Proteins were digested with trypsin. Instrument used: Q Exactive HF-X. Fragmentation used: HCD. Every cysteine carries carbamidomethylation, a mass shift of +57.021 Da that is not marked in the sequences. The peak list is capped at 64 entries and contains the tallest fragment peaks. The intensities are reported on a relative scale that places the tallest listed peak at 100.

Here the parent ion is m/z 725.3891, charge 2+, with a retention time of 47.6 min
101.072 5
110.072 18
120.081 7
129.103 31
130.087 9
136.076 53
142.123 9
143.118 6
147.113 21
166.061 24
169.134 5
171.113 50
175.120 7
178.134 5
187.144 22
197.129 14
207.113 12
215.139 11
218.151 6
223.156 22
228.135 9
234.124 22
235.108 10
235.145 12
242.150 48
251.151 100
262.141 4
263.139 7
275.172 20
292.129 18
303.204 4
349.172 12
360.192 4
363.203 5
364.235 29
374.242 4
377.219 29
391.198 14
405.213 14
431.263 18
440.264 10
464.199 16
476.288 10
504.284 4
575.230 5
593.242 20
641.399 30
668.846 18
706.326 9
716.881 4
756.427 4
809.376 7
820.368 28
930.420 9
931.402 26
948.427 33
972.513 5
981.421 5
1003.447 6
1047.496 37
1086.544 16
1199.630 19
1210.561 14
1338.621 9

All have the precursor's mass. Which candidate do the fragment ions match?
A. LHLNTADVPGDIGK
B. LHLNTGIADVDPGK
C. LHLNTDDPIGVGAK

The answer is C. Matching the b and y ions to the spectrum gives 7 for A, 7 for B and 13 for C.

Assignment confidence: confident
Peak labels:
imm. H: 110.072
y1-H2O: 129.103
y1-NH3: 130.087
y1: 147.113
y2: 218.151
a2: 223.156
internal VGA: 228.135
b2: 251.151
y3: 275.172
b3: 364.235
y4: 374.242
y5: 431.263
y7: 641.399
y13²⁺: 668.846
precursor-NH3²⁺: 716.881
y8: 756.427
b7: 809.376
y11: 1086.544
y12: 1199.630
Looks chimeric with: LGAYVQNIEDSDK (2+), giving b2 171.113, b3 242.150, y2 262.141, y3 349.172, b4 405.213, y4 464.199, b5 504.284, y5 593.242, y6 706.326, y7 820.368, y8 948.427, y9 1047.496, y10 1210.561, y12 1338.621